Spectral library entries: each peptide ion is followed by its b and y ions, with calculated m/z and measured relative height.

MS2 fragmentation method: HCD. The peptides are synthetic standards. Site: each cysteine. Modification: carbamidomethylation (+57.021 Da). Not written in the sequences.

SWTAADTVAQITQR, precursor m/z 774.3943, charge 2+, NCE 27
    175.119 : 16 (y1)
    274.119 : 79 (b2)
    303.178 : 16 (y2)
    375.166 : 32 (b3)
    404.225 : 52 (y3)
    446.203 : 14 (b4)
    458.764 : 1 (y8(2+))
    517.241 : 12 (b5)
    517.309 : 27 (y4)
    551.796 : 2 (y10(2+))
    632.267 : 6 (b6)
    637.839 : 4 (y12(2+))
    645.368 : 37 (y5)
    716.405 : 100 (y6)
    730.878 : 1 (y13(2+))
    733.315 : 7 (b7)
    815.473 : 33 (y7)
    832.384 : 4 (b8)
    903.421 : 2 (b9)
    916.521 : 35 (y8)
    1031.548 : 63 (y9)
    1102.585 : 48 (y10)
    1144.563 : 3 (b11)
    1173.622 : 34 (y11)
    1245.611 : 1 (b12)
    1274.670 : 35 (y12)

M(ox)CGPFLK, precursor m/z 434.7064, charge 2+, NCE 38
    147.113 : 100 (y1)
    252.663 : 7 (y4(2+))
    260.197 : 49 (y2)
    308.073 : 22 (b2)
    365.095 : 14 (b3)
    407.265 : 13 (y3)
    504.318 : 31 (y4)
    561.340 : 36 (y5)
    721.370 : 18 (y6)

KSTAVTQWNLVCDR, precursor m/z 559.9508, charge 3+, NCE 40
    159.095 : 100 (b3(2+))
    175.119 : 62 (y1)
    216.134 : 3 (b2)
    225.592 : 1 (y3(2+))
    290.146 : 9 (y2)
    294.671 : 2 (b6(2+))
    317.182 : 3 (b3)
    331.668 : 1 (y5(2+))
    388.219 : 13 (b4)
    450.177 : 61 (y3)
    487.287 : 25 (b5)
    549.245 : 72 (y4)
    588.335 : 7 (b6)
    662.329 : 43 (y5)
    716.394 : 18 (b7)
    776.372 : 35 (y6)
    902.473 : 2 (b8)
    962.451 : 15 (y7)
    1016.516 : 3 (b9)

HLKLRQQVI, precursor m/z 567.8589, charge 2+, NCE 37
    132.102 : 6 (y1)
    251.150 : 59 (b2)
    452.777 : 21 (b7(2+))
    643.389 : 9 (y5)
    756.473 : 30 (y6)
    884.568 : 100 (y7)
    997.652 : 56 (y8)

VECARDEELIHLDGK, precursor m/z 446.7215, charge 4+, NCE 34
    147.113 : 20 (y1)
    204.134 : 100 (y2)
    229.118 : 29 (b2)
    285.156 : 43 (y5(2+))
    319.161 : 45 (y3)
    341.698 : 11 (y6(2+))
    432.245 : 55 (y4)
    519.256 : 13 (y13(3+))
    562.270 : 13 (y14(3+))
    569.304 : 90 (y5)
    676.817 : 25 (b11(2+))
    682.388 : 31 (y6)
    698.365 : 10 (y12(2+))
    795.472 : 10 (y7)

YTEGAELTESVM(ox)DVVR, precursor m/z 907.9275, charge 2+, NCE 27
    175.119 : 12 (y1)
    265.118 : 15 (b2)
    274.187 : 8 (y2)
    373.256 : 8 (y3)
    394.161 : 5 (b3)
    451.182 : 7 (b4)
    488.283 : 8 (y4)
    522.219 : 12 (b5)
    635.318 : 15 (y5)
    651.262 : 15 (b6)
    711.351 : 1 (y13(2+))
    734.387 : 12 (y6)
    764.346 : 8 (b7)
    775.872 : 7 (y14(2+))
    821.419 : 42 (y7)
    826.396 : 6 (y15(2+))
    865.394 : 4 (b8)
    950.461 : 49 (y8)
    994.436 : 2 (b9)
    1051.509 : 100 (y9)
    1164.593 : 58 (y10)
    1293.635 : 50 (y11)
    1364.673 : 11 (y12)
    1421.694 : 30 (y13)
    1550.737 : 14 (y14)
    1651.784 : 1 (y15)

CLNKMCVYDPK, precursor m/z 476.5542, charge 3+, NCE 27
    147.113 : 13 (y1)
    180.100 : 1 (y3(2+))
    244.166 : 100 (y2)
    274.122 : 7 (b2)
    388.165 : 1 (b3)
    404.169 : 10 (b6(2+))
    453.703 : 3 (b7(2+))
    516.260 : 3 (b4)
    522.256 : 4 (y4)
    577.770 : 7 (y9(2+))
    592.748 : 5 (b9(2+))
    621.324 : 4 (y5)
    634.312 : 1 (y10(2+))
    647.300 : 4 (b5)
    807.331 : 12 (b6)
    906.399 : 10 (b7)
    912.395 : 10 (y7)